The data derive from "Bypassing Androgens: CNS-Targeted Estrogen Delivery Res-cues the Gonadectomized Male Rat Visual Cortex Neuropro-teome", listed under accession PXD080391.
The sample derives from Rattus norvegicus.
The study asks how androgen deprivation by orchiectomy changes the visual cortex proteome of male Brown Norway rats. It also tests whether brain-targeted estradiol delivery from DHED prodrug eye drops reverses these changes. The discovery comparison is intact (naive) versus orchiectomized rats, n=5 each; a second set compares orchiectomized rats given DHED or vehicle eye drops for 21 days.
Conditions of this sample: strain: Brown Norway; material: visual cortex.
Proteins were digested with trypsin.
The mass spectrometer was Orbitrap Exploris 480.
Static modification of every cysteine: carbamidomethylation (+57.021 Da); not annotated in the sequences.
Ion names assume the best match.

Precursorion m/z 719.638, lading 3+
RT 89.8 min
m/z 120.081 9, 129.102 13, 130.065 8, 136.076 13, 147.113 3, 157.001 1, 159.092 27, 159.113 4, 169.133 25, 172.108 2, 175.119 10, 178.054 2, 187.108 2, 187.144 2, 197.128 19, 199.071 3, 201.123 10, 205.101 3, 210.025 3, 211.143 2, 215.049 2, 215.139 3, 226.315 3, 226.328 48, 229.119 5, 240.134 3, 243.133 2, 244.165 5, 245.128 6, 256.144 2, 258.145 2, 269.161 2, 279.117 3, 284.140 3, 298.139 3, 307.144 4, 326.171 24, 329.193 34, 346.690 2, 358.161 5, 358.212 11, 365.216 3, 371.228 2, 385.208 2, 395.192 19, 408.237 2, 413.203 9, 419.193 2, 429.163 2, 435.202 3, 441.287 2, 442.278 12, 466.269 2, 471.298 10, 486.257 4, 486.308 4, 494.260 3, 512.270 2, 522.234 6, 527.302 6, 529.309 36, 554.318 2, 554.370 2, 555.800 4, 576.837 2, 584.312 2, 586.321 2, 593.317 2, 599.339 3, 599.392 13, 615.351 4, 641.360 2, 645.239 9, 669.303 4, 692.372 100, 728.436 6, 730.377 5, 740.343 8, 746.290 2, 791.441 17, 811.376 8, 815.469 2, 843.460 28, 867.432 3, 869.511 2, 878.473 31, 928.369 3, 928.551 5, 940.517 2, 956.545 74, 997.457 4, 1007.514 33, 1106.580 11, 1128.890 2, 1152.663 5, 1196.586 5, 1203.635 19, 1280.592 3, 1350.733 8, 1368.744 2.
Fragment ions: F immonium = 120.081, y1-H2O+ = 129.102, y1+ = 147.113, W immonium = 159.092, a2+ = 205.101, y2+ = 307.144, y4+ = 435.202, y5+ = 522.234, y6+ = 669.303, y7+ = 740.343, y8+ = 811.376, y9+ = 997.457, y11+ = 1280.592
Proposed peptide: MTPTDDTDPWWAAFSGACK (0.90)
Matched intensity: 10%
Backbone bonds with an ion: 9 of 18
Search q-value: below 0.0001
Observed mass: 2155.892 Da
Residues the ladder does not order: M1-D8, P9-W10, G16-A17
Probable co-eluting peptide: DLEKPFLLPVESVYSIPGR (3+, m/z 720.40): y1+ = 175.119, b2+ = 229.119, y3+ = 329.193, b3+ = 358.161, y4+ = 442.278, b4+ = 486.257, y5+ = 529.309, y6+ = 692.372, b6+ = 730.377, y7+ = 791.441, b7+ = 843.460, y8+ = 878.473, b8+ = 956.545, y9+ = 1007.514, y10+ = 1106.580, b10+ = 1152.663, y11+ = 1203.635, b12+ = 1368.744